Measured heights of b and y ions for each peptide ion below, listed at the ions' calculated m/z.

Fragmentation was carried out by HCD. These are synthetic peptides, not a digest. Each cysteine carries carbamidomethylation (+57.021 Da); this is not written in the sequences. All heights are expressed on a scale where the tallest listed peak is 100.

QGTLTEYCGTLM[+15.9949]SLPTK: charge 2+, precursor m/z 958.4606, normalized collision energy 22
'147.1128' '4' <y1>
'186.0873' '3' <b2>
'248.1605' '2' <y2>
'287.1350' '10' <b3>
'345.2133' '100' <y3>
'400.2191' '9' <b4>
'458.2973' '8' <y4>
'501.2667' '6' <b5>
'545.3293' '12' <y5>
'630.3093' '10' <b6>
'692.3647' '10' <y6>
'758.8547' '4' <y13^2+>
'793.3727' '7' <b7>
'805.4488' '6' <y7>
'815.3968' '2' <y14^2+>
'865.9206' '3' <y15^2+>
'894.4313' '2' <y16^2+>
'906.4965' '4' <y8>
'953.4033' '5' <b8>
'963.5179' '25' <y9>
'1111.4724' '1' <b10>
'1123.5486' '28' <y10>
'1224.5565' '3' <b11>
'1286.6119' '28' <y11>
'1371.5919' '2' <b12>
'1415.6545' '18' <y12>
'1458.6239' '2' <b13>
'1516.7021' '15' <y13>
'1571.7080' '12' <b14>
'1629.7863' '4' <y14>

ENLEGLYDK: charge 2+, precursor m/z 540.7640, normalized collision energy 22
'147.1128' '7' <y1>
'244.0928' '20' <b2>
'262.1397' '18' <y2>
'357.1768' '7' <b3>
'419.2213' '15' <y7^2+>
'425.2031' '39' <y3>
'476.2427' '3' <y8^2+>
'486.2195' '3' <b4>
'538.2871' '9' <y4>
'595.3086' '100' <y5>
'724.3512' '48' <y6>
'837.4352' '23' <y7>
'951.4782' '2' <y8>

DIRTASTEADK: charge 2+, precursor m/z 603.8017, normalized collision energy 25
'147.1128' '6' <y1>
'262.1397' '5' <y2>
'333.1768' '7' <y3>
'546.2882' '100' <y10^2+>
'822.3840' '1' <y8>
'874.4265' '8' <b8>
'945.4636' '7' <b9>
'1060.4906' '12' <b10>